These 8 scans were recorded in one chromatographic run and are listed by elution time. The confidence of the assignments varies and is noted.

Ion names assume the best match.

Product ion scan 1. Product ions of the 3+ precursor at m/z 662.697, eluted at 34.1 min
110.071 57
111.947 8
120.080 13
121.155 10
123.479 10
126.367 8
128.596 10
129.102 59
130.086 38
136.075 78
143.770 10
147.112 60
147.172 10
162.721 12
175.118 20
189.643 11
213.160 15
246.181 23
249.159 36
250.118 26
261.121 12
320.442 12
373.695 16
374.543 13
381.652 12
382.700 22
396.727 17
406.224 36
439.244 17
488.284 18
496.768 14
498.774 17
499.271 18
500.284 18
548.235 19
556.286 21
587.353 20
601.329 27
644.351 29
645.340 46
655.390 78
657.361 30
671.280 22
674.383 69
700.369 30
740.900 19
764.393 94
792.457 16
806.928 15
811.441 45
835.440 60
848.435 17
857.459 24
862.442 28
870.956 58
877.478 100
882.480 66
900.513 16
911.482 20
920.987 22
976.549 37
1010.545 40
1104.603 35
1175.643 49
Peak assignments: 147.112 is y(1) | 246.181 is y(2) | 488.284 is y(5) | 587.353 is y(6) | 674.383 is y(7) | 811.441 is y(8) | 406.224 is y(8)²⁺ | 882.480 is y(9) | 1010.545 is y(10) | 500.284 is b(4) | 601.329 is b(5) | 764.393 is b(6) | 382.700 is b(6)²⁺ | 877.478 is b(7) | 439.244 is b(7)²⁺ | 976.549 is b(8) | 1104.603 is b(9) | 1175.643 is b(10) | 700.369 is b(12)²⁺ | 806.928 is b(14)²⁺ | 835.440 is b(15)²⁺ | 870.956 is b(16)²⁺ | 129.102 is y(1)-H2O | 130.086 is y(1)-NH3 | 657.361 is y(7)-NH3 | 496.768 is y(10)-H2O²⁺ | 373.695 is b(6)-H2O²⁺ | 740.900 is b(13)-H2O²⁺ | 862.442 is b(16)-NH3²⁺ | 911.482 is b(17)-H2O²⁺ | 213.160 is internal LV | 110.071 is H immonium | 136.075 is Y immonium
Putative peptide: [Acetyl]-RSTITYLVQAHSVNGAVK, 30% / anything else, 70%

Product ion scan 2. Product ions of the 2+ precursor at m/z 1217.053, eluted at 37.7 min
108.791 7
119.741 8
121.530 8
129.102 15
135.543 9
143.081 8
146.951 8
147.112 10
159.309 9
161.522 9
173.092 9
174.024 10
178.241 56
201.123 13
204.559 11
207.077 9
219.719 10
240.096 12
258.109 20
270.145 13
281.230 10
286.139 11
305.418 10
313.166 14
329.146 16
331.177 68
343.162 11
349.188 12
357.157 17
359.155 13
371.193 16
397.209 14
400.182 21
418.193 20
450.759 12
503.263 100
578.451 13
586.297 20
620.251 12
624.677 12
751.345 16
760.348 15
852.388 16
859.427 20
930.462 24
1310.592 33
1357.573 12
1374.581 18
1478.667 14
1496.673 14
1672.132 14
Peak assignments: 147.112 is y(1) | 349.188 is y(2) | 503.263 is y(4) | 751.345 is y(6) | 852.388 is y(7) | 1374.581 is y(12) | 201.123 is b(2) | 760.348 is b(9) | 129.102 is y(1)-H2O | 331.177 is y(2)-H2O | 586.297 is y(5)-CH4SO | 859.427 is y(8)-CH4SO | 930.462 is y(9)-CH4SO | 1310.592 is y(12)-CH4SO | 270.145 is b(3)-H2O | 371.193 is b(4)-H2O | 258.109 is internal AAD | 343.162 is internal DGGL | 357.157 is internal PGW[Oxidation] | 359.155 is internal TAAD
Putative peptide: ISSTAADGGLSVGC[Carbamidomethyl]YAATTM[Oxidation]PGW[Oxidation]K, 30% / ISSTAADGGLSVGC[Carbamidomethyl]YAATTM[Oxidation]P[Oxidation]GWK, 10% / anything else, 60%

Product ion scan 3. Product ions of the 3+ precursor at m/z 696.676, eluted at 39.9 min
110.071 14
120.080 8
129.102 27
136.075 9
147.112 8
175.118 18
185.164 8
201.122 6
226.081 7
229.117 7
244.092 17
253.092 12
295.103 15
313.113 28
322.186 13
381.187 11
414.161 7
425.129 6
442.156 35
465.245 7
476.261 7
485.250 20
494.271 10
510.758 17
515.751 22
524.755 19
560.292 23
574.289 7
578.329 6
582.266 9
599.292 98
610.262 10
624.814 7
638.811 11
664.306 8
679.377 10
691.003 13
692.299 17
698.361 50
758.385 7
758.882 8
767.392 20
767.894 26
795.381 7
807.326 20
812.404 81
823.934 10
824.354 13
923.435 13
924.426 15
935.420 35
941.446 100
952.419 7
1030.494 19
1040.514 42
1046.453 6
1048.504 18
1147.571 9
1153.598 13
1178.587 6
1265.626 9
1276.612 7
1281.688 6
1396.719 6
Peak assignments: 175.118 is y(1) | 322.186 is y(2) | 485.250 is y(3) | 599.292 is y(4) | 698.361 is y(5) | 812.404 is y(6) | 941.446 is y(7) | 1040.514 is y(8) | 1153.598 is y(9) | 1281.688 is y(10) | 1396.719 is y(11) | 767.392 is y(12)²⁺ | 823.934 is y(13)²⁺ | 313.113 is b(3) | 442.156 is b(4) | 692.299 is b(6) | 807.326 is b(7) | 935.420 is b(8) | 1048.504 is b(9) | 524.755 is b(9)²⁺ | 1147.571 is b(10) | 574.289 is b(10)²⁺ | 1276.612 is b(11) | 638.811 is b(11)²⁺ | 582.266 is y(4)-NH3 | 795.381 is y(6)-NH3 | 923.435 is y(7)-H2O | 924.426 is y(7)-NH3 | 758.385 is y(12)-H2O²⁺ | 758.882 is y(12)-NH3²⁺ | 295.103 is b(3)-H2O | 425.129 is b(4)-NH3 | 1030.494 is b(9)-H2O | 515.751 is b(9)-H2O²⁺ | 414.161 is a(4) | 664.306 is a(6) | 691.003 is p-NH3³⁺ | 201.122 is internal VE-CO | 226.081 is internal NE-H2O | 229.117 is internal VE | 244.092 is internal NE | 253.092 is internal HD | 381.187 is internal HDK | 494.271 is internal LHDK | 110.071 is H immonium | 120.080 is F immonium | 136.075 is Y immonium | 767.894 is y(12)²⁺ 13C
Putative peptide: [Glu->pyro-Glu]-ESNELHDKLVENVNYFR, 75% / anything else, 25%

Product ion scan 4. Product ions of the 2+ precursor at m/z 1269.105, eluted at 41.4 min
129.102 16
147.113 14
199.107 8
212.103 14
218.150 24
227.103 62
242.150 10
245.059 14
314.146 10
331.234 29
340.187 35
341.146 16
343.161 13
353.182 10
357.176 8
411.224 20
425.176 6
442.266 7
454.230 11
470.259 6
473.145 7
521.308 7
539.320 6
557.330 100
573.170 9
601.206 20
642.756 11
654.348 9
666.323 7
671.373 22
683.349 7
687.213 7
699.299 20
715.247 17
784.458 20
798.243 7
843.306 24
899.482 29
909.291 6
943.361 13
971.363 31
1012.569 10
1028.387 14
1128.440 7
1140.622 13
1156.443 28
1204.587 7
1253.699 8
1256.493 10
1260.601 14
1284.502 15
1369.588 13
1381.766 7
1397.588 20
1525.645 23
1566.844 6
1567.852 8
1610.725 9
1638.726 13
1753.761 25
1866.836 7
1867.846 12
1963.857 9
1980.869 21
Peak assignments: 147.113 is y(1) | 218.150 is y(2) | 331.234 is y(3) | 557.330 is y(5) | 671.373 is y(6) | 784.458 is y(7) | 899.482 is y(8) | 1012.569 is y(9) | 1140.622 is y(10) | 1253.699 is y(11) | 1381.766 is y(12) | 1566.844 is y(14) | 245.059 is b(2) | 473.145 is b(4) | 601.206 is b(5) | 715.247 is b(6) | 843.306 is b(7) | 971.363 is b(8) | 1028.387 is b(9) | 1156.443 is b(10) | 1284.502 is b(11) | 1397.588 is b(12) | 1525.645 is b(13) | 1638.726 is b(14) | 1753.761 is b(15) | 1866.836 is b(16) | 1980.869 is b(17) | 129.102 is y(1)-H2O | 442.266 is y(4)-H2O | 539.320 is y(5)-H2O | 654.348 is y(6)-NH3 | 1963.857 is b(17)-NH3 | 1369.588 is a(12) | 1610.725 is a(14) | 1260.601 is p-NH3²⁺ | 199.107 is internal PE-CO | 212.103 is internal NP | 227.103 is internal PE | 242.150 is internal QL | 314.146 is internal QQG | 340.187 is internal PEI | 341.146 is internal NPE | 343.161 is internal DLN | 357.176 is internal QID | 411.224 is internal PEIA | 454.230 is internal LNPE | 470.259 is internal LQID | 1567.852 is y(14) 13C | 1867.846 is b(16) 13C
Putative peptide: M[Oxidation]D[Dehydrated]NNQNQQGQQLQIDLNPEIAK, 90%
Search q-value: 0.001

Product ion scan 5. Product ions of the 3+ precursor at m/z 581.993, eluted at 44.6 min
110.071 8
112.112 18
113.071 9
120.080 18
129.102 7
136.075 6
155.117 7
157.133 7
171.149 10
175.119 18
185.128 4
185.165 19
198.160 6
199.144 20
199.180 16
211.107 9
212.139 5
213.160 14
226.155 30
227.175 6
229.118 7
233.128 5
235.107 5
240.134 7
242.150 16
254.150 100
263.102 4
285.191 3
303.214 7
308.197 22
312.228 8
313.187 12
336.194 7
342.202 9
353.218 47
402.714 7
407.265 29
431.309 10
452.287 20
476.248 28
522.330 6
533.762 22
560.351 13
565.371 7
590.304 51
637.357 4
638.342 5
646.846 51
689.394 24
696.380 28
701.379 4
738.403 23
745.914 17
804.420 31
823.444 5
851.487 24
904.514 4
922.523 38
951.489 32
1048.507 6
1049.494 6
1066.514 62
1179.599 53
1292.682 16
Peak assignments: 175.119 is y(1) | 303.214 is y(2) | 431.309 is y(3) | 560.351 is y(4) | 689.394 is y(5) | 804.420 is y(6) | 402.714 is y(6)²⁺ | 951.489 is y(7) | 476.248 is y(7)²⁺ | 1066.514 is y(8) | 533.762 is y(8)²⁺ | 1179.599 is y(9) | 590.304 is y(9)²⁺ | 1292.682 is y(10) | 646.846 is y(10)²⁺ | 696.380 is y(11)²⁺ | 745.914 is y(12)²⁺ | 254.150 is b(2) | 353.218 is b(3) | 452.287 is b(4) | 565.371 is b(5) | 1048.507 is y(8)-H2O | 1049.494 is y(8)-NH3 | 336.194 is b(3)-NH3 | 112.112 is a(1) | 226.155 is a(2) | 171.149 is internal VV-CO | 185.165 is internal VI-CO | 199.144 is internal VV | 199.180 is internal IL-CO | 213.160 is internal VI | 227.175 is internal IL | 229.118 is internal LD | 235.107 is internal DF-CO | 263.102 is internal DF | 312.228 is internal VVI | 313.187 is internal NVV | 342.202 is internal ILD | 120.080 is F immonium
Putative peptide: [Delta:H(2)C(2)]-INVVILDFDEEKKR, 85% / anything else, 15%
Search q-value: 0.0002

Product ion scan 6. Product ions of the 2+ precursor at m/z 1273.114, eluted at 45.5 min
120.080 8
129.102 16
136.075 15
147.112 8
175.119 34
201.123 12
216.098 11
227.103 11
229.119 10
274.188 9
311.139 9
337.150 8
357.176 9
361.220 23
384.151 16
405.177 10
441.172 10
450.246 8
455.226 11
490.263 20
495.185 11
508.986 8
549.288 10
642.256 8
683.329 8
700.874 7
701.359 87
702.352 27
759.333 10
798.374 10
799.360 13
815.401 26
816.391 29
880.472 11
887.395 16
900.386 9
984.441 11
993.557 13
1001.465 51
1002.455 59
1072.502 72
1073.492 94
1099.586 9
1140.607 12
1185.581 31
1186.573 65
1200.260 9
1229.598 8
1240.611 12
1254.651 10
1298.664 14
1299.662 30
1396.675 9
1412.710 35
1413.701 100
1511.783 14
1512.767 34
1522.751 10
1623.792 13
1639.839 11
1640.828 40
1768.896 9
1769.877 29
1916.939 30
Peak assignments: 175.119 is y(1) | 274.188 is y(2) | 361.220 is y(3) | 490.263 is y(4) | 701.359 is y(6) | 816.391 is y(7) | 1002.455 is y(9) | 1073.492 is y(10) | 1186.573 is y(11) | 1299.662 is y(12) | 1413.701 is y(13) | 1512.767 is y(14) | 1640.828 is y(15) | 1769.877 is y(16) | 1916.939 is y(17) | 229.119 is b(2) | 798.374 is y(7)-H2O | 799.360 is y(7)-NH3 | 984.441 is y(9)-H2O | 1396.675 is y(13)-NH3 | 1623.792 is y(15)-NH3 | 759.333 is b(8)-NH3 | 887.395 is b(9)-H2O | 201.123 is a(2) | 216.098 is internal TN | 357.176 is internal EQV | 405.177 is internal FEQ | 120.080 is F immonium
Putative peptide: VETNGGAFEQVNLLAGEN[Deamidated]PNESVR, 45% / VETNGGAFEQVNLLAGENPN[Deamidated]ESVR, 20% / VETNGGAFEQVN[Deamidated]LLAGENPNESVR, 15% / anything else, 20%

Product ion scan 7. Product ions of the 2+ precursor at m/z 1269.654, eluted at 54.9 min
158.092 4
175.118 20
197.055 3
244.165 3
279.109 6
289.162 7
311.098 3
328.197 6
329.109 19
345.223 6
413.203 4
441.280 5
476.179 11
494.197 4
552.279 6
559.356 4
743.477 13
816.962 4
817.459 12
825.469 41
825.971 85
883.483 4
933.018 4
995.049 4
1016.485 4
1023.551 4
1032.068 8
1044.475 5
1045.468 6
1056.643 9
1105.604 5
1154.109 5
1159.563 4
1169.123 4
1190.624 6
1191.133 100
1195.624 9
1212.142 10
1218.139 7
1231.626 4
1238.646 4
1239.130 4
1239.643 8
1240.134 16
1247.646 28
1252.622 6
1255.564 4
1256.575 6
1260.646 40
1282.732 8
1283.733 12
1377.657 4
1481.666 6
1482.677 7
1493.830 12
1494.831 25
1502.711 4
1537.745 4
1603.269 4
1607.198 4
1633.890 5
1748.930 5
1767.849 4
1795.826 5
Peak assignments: none
Putative peptide: not identified

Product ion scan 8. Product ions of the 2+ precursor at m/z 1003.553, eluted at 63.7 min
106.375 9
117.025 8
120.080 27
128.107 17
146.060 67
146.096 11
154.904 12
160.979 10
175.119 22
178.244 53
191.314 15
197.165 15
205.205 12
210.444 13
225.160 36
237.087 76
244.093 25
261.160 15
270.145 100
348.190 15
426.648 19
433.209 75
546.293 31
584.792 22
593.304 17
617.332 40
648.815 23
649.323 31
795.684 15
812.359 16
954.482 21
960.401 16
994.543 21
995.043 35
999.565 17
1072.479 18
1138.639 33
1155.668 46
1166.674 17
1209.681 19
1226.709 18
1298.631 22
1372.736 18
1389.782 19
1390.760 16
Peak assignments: 175.119 is y(1) | 1155.668 is y(10) | 1226.709 is y(11) | 1389.782 is y(12) | 270.145 is b(2) | 433.209 is b(3) | 546.293 is b(4) | 617.332 is b(5) | 1138.639 is y(10)-NH3 | 1209.681 is y(11)-NH3 | 1372.736 is y(12)-NH3 | 128.107 is a(1) | 994.543 is p-H2O²⁺ | 995.043 is p-NH3²⁺ | 348.190 is internal YLA
Putative peptide: [Acetyl]-INYLAYAPEIAAVMLRR, 40% / anything else, 60%

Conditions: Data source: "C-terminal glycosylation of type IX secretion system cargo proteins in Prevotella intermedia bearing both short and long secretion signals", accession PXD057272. Origin (species): Prevotella intermedia ATCC 25611 = DSM 20706. Recorded for this sample: strain: ATCC 25611; medium: brain-heart infusion and tryptic soy broth with hemin, vitamin K and cysteine; time: 24 h growth. Peptides were produced with trypsin as the protease. Analysis was carried out on Orbitrap Fusion Lumos.